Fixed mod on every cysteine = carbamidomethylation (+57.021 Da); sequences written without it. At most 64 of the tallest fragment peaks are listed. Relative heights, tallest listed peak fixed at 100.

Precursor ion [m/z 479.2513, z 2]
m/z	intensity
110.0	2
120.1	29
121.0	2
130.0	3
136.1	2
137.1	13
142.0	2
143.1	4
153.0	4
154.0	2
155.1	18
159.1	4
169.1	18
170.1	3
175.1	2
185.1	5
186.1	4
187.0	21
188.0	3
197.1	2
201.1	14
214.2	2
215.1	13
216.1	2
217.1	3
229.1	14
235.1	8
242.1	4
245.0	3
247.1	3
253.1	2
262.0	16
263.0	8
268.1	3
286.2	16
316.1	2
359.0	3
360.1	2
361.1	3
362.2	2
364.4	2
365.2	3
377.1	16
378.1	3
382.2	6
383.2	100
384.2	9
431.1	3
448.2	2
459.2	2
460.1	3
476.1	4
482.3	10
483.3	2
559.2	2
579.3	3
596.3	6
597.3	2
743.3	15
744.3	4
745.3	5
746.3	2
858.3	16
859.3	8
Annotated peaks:
* 155.1 = y1 +K(+8.01)
* 286.2 = y2 +M
* 383.2 = y3 +P
* 482.3 = y4 +V
* 596.3 = y5 +N
* 743.3 = y6 +F
* 858.3 = y7 +D
* 215.1 = b2 +VD
* 476.1 = b4 +FN
* 137.1 = y1-H2O
* 268.1 = y2-H2O
* 365.2 = y3-H2O
* 579.3 = y5-NH3
* 197.1 = b2-H2O
* 459.2 = b4-NH3
* 187.0 = a2
* 448.2 = a4
* 120.1 = immonium F
* 384.2 = y3+i
* 483.3 = y4+i
* 597.3 = y5+i
* 744.3 = y6+i
* 859.3 = y7+i
Interpretation: VDFNVPMK(+8.01)
Conf.: 0.99
Mods: a heavy SILAC label on K8
Elemental formula: C37[13C]6H68N8[15N]2O12S
Neutral mass: 956.488 Da
Residues the ladder does not order: none

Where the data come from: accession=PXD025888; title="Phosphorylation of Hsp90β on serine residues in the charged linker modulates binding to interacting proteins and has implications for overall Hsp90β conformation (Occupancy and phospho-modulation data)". The sample was obtained from Homo sapiens. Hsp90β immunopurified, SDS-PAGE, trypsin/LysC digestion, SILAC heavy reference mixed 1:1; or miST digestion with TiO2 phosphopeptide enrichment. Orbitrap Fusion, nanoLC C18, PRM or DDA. Data acquired on Orbitrap Fusion. Expect fragment mass errors of up to 0.5 m/z.